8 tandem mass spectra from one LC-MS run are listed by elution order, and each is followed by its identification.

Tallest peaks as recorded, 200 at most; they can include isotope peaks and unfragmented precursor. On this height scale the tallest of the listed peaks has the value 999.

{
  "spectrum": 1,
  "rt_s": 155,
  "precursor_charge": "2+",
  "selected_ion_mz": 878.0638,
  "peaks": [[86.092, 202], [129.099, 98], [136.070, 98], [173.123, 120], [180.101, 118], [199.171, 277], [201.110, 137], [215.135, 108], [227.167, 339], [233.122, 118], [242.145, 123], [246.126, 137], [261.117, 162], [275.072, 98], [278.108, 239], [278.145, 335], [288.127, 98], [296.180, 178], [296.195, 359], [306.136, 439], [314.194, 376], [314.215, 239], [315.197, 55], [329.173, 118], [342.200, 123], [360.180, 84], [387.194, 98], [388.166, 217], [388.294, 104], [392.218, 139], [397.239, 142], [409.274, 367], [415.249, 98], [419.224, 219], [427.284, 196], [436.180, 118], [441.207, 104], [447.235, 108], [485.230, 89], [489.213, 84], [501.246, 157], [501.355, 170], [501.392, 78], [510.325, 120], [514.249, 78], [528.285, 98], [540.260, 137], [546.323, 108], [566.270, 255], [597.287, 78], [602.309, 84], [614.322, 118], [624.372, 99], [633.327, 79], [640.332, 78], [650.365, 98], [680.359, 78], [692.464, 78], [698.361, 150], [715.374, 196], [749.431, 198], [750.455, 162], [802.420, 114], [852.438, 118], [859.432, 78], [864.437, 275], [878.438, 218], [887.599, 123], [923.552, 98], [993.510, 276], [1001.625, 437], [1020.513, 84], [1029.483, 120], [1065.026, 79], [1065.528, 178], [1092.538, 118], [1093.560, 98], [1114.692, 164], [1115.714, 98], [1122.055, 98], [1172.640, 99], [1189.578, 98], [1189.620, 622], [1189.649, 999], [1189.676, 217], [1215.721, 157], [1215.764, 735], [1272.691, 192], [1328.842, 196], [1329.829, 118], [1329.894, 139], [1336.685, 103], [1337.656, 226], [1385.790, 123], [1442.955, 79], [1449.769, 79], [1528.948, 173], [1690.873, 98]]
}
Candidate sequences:
1. LLSLITLNC(cam)IILLKK (99%)
Mass error: +1.5 ppm
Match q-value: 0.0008
Residues the ladder does not order: C9-I11, L13-K15
Peak labels:
388.294,y3
501.392,y4
887.599,y7
1001.625,y8
1114.692,y9
1215.764,y10
1328.842,y11
1528.948,y13
227.167,b2
314.215,b3
427.284,b4
296.195,b3-H2O
409.274,b4-H2O
388.166,int(LNC(cam))
489.213,int(TLNC(cam))
501.246,int(LNC(cam)I)
1115.714,y9+i
1329.829,y11+i

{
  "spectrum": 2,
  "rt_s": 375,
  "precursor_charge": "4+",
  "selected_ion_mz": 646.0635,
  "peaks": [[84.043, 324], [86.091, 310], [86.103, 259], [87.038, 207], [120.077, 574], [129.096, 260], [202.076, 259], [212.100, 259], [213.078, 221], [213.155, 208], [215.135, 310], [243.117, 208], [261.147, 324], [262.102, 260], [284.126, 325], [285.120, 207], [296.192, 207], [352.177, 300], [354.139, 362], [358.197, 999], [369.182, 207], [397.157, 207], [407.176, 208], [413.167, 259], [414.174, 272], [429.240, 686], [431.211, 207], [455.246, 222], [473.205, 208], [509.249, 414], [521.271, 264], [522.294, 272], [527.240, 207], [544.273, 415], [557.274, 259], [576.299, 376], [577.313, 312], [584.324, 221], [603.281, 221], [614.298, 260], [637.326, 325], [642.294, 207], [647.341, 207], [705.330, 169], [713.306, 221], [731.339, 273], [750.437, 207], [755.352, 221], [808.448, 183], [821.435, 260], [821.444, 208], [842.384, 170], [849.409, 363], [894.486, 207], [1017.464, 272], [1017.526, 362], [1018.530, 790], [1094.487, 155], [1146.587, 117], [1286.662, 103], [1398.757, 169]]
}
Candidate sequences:
1. SNQTLGFEC(cam)FLGPLPADSAFAPNK (90%)
Mass error: -2.7 ppm
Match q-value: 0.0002
Residues the ladder does not order: S1-N2, Q3-L5, G6-G12, P13-L14, P15-A16, D17-A19, N23-K24
Peak labels:
261.147,y2
358.197,y3
429.240,y4
215.135,y4^2
576.299,y5
849.409,y8
1017.526,y10
509.249,y10^2
614.298,y12^2
202.076,b2
544.273,b5
557.274,y11-NH3^2
413.167,b4-H2O
414.174,b4-NH3
527.240,b5-NH3
731.339,b7-NH3
84.043,immonium E-H2O
120.077,immonium F

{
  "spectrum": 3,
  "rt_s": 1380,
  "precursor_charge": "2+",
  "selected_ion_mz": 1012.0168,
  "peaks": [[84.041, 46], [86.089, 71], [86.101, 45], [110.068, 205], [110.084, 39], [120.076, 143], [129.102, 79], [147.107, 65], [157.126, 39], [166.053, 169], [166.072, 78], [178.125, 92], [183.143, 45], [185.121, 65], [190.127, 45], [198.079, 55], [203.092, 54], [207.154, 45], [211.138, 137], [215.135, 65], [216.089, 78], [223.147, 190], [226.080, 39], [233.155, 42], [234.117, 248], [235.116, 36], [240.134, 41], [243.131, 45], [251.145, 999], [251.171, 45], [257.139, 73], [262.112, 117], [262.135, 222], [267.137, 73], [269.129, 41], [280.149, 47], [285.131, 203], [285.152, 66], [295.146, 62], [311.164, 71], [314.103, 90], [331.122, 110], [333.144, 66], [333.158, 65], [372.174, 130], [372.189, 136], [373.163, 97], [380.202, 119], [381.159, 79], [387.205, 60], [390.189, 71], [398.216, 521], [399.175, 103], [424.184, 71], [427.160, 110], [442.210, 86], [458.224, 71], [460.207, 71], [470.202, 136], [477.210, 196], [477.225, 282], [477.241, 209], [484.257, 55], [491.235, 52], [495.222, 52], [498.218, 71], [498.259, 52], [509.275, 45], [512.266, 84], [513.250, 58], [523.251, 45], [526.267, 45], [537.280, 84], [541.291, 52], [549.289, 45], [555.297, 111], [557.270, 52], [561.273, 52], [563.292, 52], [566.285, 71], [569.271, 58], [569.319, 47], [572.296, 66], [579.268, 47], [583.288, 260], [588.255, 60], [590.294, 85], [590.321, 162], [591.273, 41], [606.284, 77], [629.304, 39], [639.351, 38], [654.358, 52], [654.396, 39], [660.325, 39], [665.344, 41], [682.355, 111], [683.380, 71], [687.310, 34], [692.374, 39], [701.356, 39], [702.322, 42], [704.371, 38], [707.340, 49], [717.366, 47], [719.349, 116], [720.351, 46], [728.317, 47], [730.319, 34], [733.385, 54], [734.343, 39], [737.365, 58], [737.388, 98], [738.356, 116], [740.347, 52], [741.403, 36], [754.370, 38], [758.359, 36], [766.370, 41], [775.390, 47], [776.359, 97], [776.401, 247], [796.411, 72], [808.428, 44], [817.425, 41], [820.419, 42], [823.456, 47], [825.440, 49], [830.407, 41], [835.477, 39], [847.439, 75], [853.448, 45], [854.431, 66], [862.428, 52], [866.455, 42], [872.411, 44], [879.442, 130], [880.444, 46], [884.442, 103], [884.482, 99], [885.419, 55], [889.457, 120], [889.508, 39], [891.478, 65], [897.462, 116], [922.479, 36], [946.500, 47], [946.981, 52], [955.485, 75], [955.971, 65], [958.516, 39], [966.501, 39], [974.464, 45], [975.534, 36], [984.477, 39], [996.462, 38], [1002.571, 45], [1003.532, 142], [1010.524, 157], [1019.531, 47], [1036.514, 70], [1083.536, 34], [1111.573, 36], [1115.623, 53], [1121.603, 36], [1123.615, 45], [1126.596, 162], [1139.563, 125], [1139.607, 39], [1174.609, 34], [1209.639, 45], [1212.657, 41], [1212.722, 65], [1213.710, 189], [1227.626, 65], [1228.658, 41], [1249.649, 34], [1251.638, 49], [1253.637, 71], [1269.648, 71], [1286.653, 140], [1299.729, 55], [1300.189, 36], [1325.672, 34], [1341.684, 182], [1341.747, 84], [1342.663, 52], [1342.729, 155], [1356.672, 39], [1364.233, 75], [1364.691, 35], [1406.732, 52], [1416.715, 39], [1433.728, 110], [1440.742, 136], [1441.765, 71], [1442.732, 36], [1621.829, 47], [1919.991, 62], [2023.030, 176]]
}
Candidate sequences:
1. IHFNAVNTLEFFLSQDK (99%)
Mass error: -1.0 ppm
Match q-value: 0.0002
Residues the ladder does not order: L9-E10
Peak labels:
147.107,y1
262.135,y2
390.189,y3
477.225,y4
590.321,y5
737.388,y6
884.442,y7
1126.596,y9
1227.626,y10
1341.684,y11
1440.742,y12
955.485,y16^2
251.145,b2
398.216,b3
512.266,b4
583.288,b5
682.355,b6
796.411,b7
897.462,b8
1139.563,b10
1286.653,b11
1433.728,b12
717.366,b12^2
817.425,b14^2
129.102,y1-H2O
372.189,y3-H2O
373.163,y3-NH3
460.207,y4-NH3
572.296,y5-H2O
719.349,y6-H2O
866.455,y7-H2O
996.462,y8-NH3
498.259,y8-H2O^2
555.297,y9-NH3^2
1209.639,y10-H2O
946.500,y16-H2O^2
946.981,y16-NH3^2
380.202,b3-H2O
495.222,b4-NH3
566.285,b5-NH3
665.344,b6-NH3
879.442,b8-H2O
1121.603,b10-H2O
561.273,b10-H2O^2
1269.648,b11-NH3
1416.715,b12-NH3
808.428,b14-H2O^2
223.147,a2
1003.532,p-NH3^2
2023.030,p
215.135,int(TL)
243.131,int(LE)
257.139,int(HF-CO)
285.131,int(HF)
285.152,int(NAV)
295.146,int(FF)
331.122,int(SQD)
333.158,int(FNA)
399.175,int(HFN)
424.184,int(EFF)
458.224,int(NTLE)
110.068,immonium H
720.351,y6-H2O+i
880.444,b8-H2O+i
1441.765,y12+i

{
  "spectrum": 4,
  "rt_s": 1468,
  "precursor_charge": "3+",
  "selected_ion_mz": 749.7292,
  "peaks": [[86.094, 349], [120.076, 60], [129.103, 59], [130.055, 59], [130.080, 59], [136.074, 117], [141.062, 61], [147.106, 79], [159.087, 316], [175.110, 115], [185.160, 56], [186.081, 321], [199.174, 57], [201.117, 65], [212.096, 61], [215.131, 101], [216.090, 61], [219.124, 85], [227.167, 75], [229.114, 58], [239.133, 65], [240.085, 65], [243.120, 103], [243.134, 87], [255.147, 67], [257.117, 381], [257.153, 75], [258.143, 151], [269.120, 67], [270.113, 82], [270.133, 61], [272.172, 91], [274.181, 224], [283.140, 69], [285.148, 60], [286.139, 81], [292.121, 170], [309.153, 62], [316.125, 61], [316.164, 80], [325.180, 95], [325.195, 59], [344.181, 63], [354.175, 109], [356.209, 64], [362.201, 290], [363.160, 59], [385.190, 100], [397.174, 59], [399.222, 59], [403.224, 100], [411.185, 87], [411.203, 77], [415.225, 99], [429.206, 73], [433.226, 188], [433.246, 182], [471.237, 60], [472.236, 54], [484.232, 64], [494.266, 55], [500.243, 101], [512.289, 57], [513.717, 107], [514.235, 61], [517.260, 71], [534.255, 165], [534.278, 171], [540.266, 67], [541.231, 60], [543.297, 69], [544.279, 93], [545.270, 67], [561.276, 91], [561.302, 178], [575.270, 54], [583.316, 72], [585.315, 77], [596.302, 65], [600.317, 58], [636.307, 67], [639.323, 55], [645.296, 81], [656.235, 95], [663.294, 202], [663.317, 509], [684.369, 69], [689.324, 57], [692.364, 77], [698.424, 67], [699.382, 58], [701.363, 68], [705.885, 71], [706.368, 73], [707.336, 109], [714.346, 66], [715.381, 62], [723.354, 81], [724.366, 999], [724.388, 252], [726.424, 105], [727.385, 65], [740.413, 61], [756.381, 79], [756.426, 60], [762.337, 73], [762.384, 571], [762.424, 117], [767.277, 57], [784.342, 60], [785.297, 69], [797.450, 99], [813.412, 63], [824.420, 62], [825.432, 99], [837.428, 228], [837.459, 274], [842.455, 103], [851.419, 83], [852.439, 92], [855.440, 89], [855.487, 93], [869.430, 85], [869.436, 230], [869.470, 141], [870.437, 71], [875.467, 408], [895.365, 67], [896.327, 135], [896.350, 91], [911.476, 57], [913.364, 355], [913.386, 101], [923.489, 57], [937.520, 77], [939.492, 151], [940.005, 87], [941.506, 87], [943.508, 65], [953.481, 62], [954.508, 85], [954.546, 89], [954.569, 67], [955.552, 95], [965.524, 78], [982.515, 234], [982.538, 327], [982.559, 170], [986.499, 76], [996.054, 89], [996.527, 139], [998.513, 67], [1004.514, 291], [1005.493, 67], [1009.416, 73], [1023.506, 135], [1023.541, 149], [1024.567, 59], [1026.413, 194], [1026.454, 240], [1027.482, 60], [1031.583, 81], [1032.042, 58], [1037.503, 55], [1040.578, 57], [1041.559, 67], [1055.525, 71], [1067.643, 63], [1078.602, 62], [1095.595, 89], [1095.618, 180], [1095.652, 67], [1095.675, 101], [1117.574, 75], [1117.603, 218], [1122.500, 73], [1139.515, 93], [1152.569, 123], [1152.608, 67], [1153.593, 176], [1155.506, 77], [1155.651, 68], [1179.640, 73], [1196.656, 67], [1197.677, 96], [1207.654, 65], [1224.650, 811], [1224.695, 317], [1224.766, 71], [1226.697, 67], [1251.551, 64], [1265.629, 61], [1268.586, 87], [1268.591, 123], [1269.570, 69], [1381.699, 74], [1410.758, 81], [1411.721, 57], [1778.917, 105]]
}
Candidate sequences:
1. ANALVDREIIEWLYQASQK (99%)
Mass error: -1.7 ppm
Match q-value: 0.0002
Residues the ladder does not order: A1-N2, D6-R7, S17-K19
Peak labels:
362.201,y3
433.246,y4
561.302,y5
724.366,y6
837.459,y7
1023.541,y8
512.289,y8^2
1152.569,y9
1265.629,y10
1778.917,y14
939.492,y15^2
996.054,y16^2
1031.583,y17^2
186.081,b2
257.117,b3
740.413,b7
869.436,b8
982.538,b9
1095.618,b10
1224.650,b11
1410.758,b12
705.885,b12^2
762.424,b13^2
943.508,b16^2
129.103,y1-H2O
258.143,y2-NH3
344.181,y3-H2O
415.225,y4-H2O
543.297,y5-H2O
544.279,y5-NH3
706.368,y6-H2O
707.336,y6-NH3
354.175,y6-NH3^2
1005.493,y8-H2O
723.354,b7-NH3
851.419,b8-H2O
852.439,b8-NH3
965.524,b9-NH3
1078.602,b10-NH3
1207.654,b11-NH3
954.546,a9
1196.656,a11
399.222,int(ALVD)
500.243,int(VDRE)
86.094,immonium L/I
136.074,immonium Y
870.437,b8+i
940.005,y15^2+i
955.552,a9+i
1197.677,a11+i

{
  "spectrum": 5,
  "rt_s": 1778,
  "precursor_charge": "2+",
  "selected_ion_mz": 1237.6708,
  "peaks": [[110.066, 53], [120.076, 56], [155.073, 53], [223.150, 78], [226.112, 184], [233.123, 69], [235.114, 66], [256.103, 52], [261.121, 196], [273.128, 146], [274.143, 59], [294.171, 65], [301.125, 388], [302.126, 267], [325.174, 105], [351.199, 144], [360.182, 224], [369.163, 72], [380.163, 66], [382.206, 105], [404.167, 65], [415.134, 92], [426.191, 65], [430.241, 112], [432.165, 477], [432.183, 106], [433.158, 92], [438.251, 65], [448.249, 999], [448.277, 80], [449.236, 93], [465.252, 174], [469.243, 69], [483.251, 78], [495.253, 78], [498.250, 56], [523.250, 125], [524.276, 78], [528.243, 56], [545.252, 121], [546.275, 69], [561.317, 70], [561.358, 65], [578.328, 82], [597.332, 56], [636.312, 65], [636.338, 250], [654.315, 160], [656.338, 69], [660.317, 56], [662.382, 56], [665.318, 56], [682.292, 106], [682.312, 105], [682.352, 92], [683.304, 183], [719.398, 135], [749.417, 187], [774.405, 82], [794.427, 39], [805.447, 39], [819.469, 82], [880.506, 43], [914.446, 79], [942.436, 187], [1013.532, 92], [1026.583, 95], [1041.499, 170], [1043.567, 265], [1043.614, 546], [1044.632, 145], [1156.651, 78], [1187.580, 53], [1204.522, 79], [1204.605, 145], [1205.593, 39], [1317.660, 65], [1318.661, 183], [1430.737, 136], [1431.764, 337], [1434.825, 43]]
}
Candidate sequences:
1. NWMIHPYVYLIPEVGTLPGFK (90%)
Mass error: +16.3 ppm
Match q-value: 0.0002
Residues the ladder does not order: N1-W2, P6-Y7, P12-V14, F20-K21
Peak labels:
294.171,y2
351.199,y3
448.249,y4
561.358,y5
662.382,y6
719.398,y7
301.125,b2
432.165,b3
545.252,b4
682.312,b5
942.436,b7
1041.499,b8
1204.522,b9
1317.660,b10
1430.737,b11
430.241,y4-H2O
1026.583,y10-H2O
1013.532,y18-NH3^2
415.134,b3-NH3
528.243,b4-NH3
1187.580,b9-NH3
273.128,a2
404.167,a3
654.315,a5
523.250,int(PYVY)
636.338,int(PYVYL)
749.417,int(PYVYLI)

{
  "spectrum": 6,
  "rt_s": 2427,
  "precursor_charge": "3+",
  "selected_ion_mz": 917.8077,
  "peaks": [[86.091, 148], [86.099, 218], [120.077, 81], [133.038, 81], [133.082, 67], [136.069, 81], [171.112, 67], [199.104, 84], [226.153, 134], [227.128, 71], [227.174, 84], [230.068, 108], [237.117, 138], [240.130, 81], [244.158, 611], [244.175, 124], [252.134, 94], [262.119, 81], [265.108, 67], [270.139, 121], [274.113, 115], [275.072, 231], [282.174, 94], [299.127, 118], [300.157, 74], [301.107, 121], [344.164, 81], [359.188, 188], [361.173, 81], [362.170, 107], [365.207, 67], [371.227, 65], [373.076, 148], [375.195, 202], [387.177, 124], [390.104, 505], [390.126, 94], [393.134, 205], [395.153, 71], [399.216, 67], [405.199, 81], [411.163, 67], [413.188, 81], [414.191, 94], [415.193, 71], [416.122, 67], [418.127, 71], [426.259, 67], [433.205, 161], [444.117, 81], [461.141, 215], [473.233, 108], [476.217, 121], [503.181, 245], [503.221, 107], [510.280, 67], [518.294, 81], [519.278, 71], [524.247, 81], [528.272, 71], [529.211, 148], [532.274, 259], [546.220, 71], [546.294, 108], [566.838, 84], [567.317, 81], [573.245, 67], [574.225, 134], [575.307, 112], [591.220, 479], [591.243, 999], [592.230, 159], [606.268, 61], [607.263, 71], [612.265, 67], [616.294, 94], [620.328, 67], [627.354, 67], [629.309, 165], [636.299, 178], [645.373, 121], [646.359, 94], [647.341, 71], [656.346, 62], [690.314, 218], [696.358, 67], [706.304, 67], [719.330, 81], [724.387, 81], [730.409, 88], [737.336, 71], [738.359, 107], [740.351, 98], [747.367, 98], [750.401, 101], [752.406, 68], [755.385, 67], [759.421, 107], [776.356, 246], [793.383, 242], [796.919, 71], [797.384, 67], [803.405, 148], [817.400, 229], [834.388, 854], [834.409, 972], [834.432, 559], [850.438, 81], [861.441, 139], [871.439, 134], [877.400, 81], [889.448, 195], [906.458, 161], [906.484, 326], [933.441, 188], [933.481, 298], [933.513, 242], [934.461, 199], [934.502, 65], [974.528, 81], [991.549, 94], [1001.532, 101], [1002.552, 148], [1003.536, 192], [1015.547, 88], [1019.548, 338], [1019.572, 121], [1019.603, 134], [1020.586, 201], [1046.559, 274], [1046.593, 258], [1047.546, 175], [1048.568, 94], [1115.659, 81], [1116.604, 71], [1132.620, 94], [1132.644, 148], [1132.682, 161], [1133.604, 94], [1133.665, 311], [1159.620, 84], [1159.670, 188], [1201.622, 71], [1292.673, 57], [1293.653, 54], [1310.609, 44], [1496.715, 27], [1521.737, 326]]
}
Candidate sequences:
1. LPATYVNFLLC(cam)NDALIVPTYNDPK (98%)
Mass error: +0.8 ppm
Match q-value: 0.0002
Residues the ladder does not order: L1-A3, T4-Y5, N12-D13, P23-K24
Peak labels:
244.158,y2
359.188,y3
473.233,y4
237.117,y4^2
636.299,y5
737.336,y6
834.409,y7
933.481,y8
1046.559,y9
1159.620,y10
282.174,b3
546.294,b5
645.373,b6
759.421,b7
906.484,b8
1019.548,b9
1132.644,b10
1292.673,b11
1521.737,b13
226.153,y2-H2O
719.330,y6-H2O
817.400,y7-NH3
1310.609,y23-H2O^2
365.207,b4-H2O
528.272,b5-H2O
627.354,b6-H2O
889.448,b8-NH3
1001.532,b9-H2O
1002.552,b9-NH3
1115.659,b10-NH3
518.294,a5
991.549,a9
300.157,int(DAL)
344.164,int(PTY-H2O)
362.170,int(PTY)
390.104,int(C(cam)ND)
433.205,int(PATY)
461.141,int(C(cam)NDA)
476.217,int(PTYN)
524.247,int(YVNF)
532.274,int(PATYV)
591.243,int(PTYND)
86.099,immonium L/I
1047.546,y9+i

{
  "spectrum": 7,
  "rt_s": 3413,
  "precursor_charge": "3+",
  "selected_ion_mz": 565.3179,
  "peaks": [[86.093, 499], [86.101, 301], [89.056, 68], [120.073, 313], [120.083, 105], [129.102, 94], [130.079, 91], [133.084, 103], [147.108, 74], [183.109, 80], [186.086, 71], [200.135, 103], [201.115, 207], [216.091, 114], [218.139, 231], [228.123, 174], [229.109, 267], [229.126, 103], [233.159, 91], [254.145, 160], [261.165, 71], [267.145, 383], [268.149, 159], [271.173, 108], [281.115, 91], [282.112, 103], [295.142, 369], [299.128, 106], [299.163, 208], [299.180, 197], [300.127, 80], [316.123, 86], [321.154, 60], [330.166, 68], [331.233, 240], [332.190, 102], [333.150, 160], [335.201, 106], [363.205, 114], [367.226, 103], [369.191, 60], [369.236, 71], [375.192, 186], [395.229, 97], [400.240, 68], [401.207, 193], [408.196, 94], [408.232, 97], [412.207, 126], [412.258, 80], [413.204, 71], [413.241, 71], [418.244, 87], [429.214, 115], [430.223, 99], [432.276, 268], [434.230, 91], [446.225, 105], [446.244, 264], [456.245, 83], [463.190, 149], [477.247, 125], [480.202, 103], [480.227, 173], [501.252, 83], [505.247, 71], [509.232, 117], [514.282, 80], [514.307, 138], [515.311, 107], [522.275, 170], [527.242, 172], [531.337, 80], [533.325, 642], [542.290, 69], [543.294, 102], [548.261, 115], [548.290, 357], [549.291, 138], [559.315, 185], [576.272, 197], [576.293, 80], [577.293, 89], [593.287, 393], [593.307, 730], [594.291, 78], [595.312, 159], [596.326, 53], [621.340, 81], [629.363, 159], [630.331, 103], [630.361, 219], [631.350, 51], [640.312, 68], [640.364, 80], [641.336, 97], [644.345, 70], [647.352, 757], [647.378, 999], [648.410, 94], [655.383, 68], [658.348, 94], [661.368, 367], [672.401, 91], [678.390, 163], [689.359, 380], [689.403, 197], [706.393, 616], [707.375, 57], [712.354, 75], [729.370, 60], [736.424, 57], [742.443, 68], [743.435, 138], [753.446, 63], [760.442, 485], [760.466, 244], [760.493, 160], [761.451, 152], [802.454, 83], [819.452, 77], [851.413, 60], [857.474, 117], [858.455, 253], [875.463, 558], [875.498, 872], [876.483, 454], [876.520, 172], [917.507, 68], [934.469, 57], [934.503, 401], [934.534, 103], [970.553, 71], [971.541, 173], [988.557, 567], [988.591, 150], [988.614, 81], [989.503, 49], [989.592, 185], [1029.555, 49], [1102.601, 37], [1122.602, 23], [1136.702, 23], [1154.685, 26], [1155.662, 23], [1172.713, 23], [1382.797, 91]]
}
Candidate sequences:
1. FFLNALLDLNTTLAK (99%)
Mass error: -7.8 ppm
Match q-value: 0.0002
Residues the ladder does not order: L13-A14
Peak labels:
147.108,y1
331.233,y3
432.276,y4
533.325,y5
647.378,y6
760.466,y7
875.498,y8
988.557,y9
1172.713,y11
295.142,b2
408.232,b3
522.275,b4
593.307,b5
706.393,b6
819.452,b7
934.503,b8
129.102,y1-H2O
629.363,y6-H2O
630.331,y6-NH3
742.443,y7-H2O
743.435,y7-NH3
857.474,y8-H2O
858.455,y8-NH3
970.553,y9-H2O
971.541,y9-NH3
1154.685,y11-H2O
1155.662,y11-NH3
1382.797,y13-NH3
505.247,b4-NH3
576.272,b5-NH3
689.359,b6-NH3
802.454,b7-NH3
917.507,b8-NH3
1029.555,b9-H2O
267.145,a2
678.390,a6
559.315,p-H2O^3
186.086,int(NA)
412.258,int(LNAL)
413.241,int(ALLD)
430.223,int(LNTT)
446.244,int(FLNA)
456.245,int(LDLN)
120.083,immonium F
268.149,a2+i

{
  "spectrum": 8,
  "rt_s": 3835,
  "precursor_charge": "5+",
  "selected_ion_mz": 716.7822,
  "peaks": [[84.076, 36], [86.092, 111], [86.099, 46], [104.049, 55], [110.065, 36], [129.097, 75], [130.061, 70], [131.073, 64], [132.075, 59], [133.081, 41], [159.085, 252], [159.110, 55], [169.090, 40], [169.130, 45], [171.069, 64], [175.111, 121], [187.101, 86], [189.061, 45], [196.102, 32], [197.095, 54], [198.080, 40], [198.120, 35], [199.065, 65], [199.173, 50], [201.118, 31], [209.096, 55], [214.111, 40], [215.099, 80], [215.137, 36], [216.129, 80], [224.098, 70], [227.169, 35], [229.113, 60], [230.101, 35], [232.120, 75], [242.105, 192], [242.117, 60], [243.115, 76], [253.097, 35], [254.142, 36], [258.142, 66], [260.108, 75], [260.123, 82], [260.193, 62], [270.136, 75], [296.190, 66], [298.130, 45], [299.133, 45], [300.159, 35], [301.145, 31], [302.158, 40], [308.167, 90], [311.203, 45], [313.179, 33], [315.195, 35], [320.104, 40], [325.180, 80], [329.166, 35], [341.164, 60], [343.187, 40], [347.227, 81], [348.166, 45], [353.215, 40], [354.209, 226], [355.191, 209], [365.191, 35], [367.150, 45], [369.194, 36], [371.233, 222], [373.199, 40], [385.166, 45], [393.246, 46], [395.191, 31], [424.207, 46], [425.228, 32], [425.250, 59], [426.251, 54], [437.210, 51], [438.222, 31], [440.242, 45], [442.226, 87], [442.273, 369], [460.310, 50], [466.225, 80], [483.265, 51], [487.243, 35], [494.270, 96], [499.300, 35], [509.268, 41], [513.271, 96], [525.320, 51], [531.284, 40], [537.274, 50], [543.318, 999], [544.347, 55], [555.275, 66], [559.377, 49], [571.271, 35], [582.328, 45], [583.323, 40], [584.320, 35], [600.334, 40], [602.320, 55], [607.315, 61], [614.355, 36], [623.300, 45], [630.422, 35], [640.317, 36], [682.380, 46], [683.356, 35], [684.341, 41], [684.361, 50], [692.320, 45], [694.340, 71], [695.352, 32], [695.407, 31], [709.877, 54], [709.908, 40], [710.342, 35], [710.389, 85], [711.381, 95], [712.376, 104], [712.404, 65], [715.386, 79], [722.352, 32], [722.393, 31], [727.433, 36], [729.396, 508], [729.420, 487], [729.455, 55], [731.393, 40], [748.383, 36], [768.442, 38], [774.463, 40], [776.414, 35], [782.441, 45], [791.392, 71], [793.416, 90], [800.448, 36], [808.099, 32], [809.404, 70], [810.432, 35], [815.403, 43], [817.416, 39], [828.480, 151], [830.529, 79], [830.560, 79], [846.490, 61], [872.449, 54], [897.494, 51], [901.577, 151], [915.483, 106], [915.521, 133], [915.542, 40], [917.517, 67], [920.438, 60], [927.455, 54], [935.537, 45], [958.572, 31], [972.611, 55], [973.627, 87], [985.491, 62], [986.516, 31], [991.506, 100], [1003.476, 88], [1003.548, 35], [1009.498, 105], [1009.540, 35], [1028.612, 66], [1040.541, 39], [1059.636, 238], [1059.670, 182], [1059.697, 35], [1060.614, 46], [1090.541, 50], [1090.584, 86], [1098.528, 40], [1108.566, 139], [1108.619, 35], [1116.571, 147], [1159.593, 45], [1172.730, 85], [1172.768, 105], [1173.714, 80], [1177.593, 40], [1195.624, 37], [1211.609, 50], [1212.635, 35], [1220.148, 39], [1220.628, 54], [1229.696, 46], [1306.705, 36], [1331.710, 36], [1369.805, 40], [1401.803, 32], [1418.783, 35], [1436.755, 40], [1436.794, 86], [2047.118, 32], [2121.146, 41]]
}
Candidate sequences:
1. ESVSVAHVEAVSKLPSKEELMGMLLSVWTAPVR (90%)
Mass error: -2.6 ppm
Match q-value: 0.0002
Residues the ladder does not order: E1-H7, E9-A10, K13-L14, S16-M23, P31-R33
Peak labels:
371.233,y3
442.273,y4
543.318,y5
729.396,y6
828.480,y7
915.521,y8
1028.612,y9
2047.118,y18
710.342,b7
809.404,b8
1009.498,b10
1108.566,b11
1195.624,b12
1436.794,b14
1220.148,b23^2
354.209,y3-NH3
425.250,y4-NH3
525.320,y5-H2O
711.381,y6-H2O
712.376,y6-NH3
810.432,y7-H2O
897.494,y8-H2O
722.393,y13-NH3^2
199.065,b2-H2O
298.130,b3-H2O
385.166,b4-H2O
555.275,b6-H2O
692.320,b7-H2O
791.392,b8-H2O
920.438,b9-H2O
991.506,b10-H2O
1090.541,b11-H2O
1177.593,b12-H2O
1306.705,b13-NH3
1418.783,b14-H2O
709.877,b14-H2O^2
710.389,b14-NH3^2
1211.609,b23-NH3^2
258.142,int(SVA)
300.159,int(VEA)
302.158,int(LMG)
308.167,int(VAH)
437.210,int(AHVE)
442.226,int(PSKE)
571.271,int(PSKEE)
684.361,int(PSKEEL)
86.099,immonium L/I

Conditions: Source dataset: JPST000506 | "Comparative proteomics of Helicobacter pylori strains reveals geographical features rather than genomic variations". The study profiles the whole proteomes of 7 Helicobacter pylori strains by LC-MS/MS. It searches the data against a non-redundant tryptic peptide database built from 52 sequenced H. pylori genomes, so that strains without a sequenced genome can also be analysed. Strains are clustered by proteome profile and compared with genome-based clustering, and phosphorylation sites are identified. The sample: organism: Helicobacter pylori. The sample was digested using trypsin.